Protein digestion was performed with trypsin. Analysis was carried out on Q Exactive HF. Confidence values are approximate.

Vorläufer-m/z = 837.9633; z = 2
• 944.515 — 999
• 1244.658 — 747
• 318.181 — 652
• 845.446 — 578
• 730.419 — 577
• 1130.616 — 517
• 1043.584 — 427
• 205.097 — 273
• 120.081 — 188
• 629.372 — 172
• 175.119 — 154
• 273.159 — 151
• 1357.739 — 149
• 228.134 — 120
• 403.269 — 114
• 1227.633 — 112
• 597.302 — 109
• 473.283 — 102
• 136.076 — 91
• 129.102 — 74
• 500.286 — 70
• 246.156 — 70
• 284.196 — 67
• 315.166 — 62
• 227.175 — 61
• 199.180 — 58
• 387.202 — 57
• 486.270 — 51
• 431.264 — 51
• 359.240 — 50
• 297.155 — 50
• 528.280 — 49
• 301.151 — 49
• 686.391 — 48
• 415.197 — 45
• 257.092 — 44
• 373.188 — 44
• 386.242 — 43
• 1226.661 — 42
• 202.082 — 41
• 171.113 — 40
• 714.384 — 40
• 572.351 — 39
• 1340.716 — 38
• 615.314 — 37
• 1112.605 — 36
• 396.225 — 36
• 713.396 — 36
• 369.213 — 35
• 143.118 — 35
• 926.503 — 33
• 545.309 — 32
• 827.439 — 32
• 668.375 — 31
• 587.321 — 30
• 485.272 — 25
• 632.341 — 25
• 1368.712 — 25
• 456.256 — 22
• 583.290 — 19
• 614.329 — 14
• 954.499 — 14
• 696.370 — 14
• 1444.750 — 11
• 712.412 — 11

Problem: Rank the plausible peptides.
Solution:
* FGLLNSVVDTGVNLAR 99%

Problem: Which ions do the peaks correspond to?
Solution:
175.119 → y1
246.156 → y2
359.240 → y3
473.283 → y4
572.351 → y5
629.372 → y6
730.419 → y7
845.446 → y8
944.515 → y9
1043.584 → y10
1130.616 → y11
1244.658 → y12
1357.739 → y13
205.097 → b2
318.181 → b3
431.264 → b4
545.309 → b5
632.341 → b6
456.256 → y4-NH3
712.412 → y7-H2O
827.439 → y8-H2O
926.503 → y9-H2O
1112.605 → y11-H2O
1227.633 → y12-NH3
1340.716 → y13-NH3
528.280 → b5-NH3
614.329 → b6-H2O
615.314 → b6-NH3
713.396 → b7-H2O
714.384 → b7-NH3
403.269 → a4
143.118 → int. GL-CO
171.113 → int. GL
199.180 → int. LL-CO
202.082 → int. NS
227.175 → int. LL
228.134 → int. LN
284.196 → int. GLL
297.155 → int. LNS-H2O
301.151 → int. NSV
315.166 → int. LNS
120.081 → imm F

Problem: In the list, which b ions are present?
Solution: b2, b3, b4, b5 and b6.

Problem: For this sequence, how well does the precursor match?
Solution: Expected m/z 837.9623; deviation +1.2 ppm.